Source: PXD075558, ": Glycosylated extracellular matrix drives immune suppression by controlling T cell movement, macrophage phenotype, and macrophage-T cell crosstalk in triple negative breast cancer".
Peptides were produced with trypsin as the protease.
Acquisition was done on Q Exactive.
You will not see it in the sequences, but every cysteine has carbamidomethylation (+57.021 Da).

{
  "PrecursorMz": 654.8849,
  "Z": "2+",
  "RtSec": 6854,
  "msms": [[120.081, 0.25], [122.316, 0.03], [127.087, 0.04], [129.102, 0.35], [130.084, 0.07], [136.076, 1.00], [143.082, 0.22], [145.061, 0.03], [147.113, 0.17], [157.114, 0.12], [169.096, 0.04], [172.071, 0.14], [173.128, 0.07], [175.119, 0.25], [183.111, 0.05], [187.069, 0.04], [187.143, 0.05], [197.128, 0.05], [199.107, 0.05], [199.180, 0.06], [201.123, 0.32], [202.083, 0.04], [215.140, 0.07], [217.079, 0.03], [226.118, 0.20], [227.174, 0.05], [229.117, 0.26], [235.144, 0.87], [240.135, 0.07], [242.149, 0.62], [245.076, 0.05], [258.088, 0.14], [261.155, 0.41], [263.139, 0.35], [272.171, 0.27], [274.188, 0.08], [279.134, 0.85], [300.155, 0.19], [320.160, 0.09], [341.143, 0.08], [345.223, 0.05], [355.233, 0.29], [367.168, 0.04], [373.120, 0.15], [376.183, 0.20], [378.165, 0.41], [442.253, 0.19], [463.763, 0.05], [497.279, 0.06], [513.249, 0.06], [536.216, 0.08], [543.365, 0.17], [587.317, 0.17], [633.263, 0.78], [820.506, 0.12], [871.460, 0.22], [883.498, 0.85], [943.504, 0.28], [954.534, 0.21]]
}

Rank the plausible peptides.
[+43.0058]-VVLAPQDVVVAR (strong, 85%)

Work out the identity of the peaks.
883.498 y8
242.149 b2
355.233 b3
175.119 y1
143.082 b1
954.534 y9
442.253 y8²⁺
543.365 y5
341.143 internal-PQD
345.223 y3

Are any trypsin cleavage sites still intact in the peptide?
No missed cleavages.

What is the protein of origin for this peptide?
Inactive tyrosine-protein kinase 7 (PTK7, Q13308), residues 227 to 238.

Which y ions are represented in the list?
y1, y3, y5, y8 and y9.